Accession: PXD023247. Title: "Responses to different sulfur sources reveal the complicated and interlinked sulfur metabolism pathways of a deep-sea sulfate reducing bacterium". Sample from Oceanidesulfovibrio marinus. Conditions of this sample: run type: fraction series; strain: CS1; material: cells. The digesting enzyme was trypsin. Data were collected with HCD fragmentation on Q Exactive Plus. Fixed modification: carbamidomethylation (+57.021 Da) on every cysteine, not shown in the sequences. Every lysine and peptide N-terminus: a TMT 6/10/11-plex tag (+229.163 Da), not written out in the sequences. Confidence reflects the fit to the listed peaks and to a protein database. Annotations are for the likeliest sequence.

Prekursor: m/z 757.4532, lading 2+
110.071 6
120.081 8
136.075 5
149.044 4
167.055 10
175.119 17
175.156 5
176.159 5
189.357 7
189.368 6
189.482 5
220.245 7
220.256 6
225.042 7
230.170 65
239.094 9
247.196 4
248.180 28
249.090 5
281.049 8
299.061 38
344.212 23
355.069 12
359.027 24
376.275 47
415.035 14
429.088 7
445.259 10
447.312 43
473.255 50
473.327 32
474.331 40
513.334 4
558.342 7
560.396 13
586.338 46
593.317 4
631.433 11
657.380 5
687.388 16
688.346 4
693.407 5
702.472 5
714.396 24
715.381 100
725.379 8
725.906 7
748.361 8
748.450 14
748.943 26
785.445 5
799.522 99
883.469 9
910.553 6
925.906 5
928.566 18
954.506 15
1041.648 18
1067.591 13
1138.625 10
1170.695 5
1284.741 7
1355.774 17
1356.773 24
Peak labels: 376.275 y1; 447.312 y2; 560.396 y3; 631.433 y4; 702.472 y5; 799.522 y6; 928.566 y7; 1041.648 y8; 1170.695 y9; 344.212 b1; 473.255 b2; 586.338 b3; 715.381 b4; 883.469 b6; 954.506 b7; 1067.591 b8; 1138.625 b9; 910.553 y7-H2O; 445.259 a2; 558.342 a3; 687.388 a4; 748.450 precursor-H2O^2; 748.943 precursor-NH3^2; 230.170 tag ion
Peptide matches:
- NELEPAAIAK	99%
Modified residues: only the fixed ones
Monoisotopic mass: 1512.8917 Da
Mass error: +0.1 ppm
Matched intensity: 60%
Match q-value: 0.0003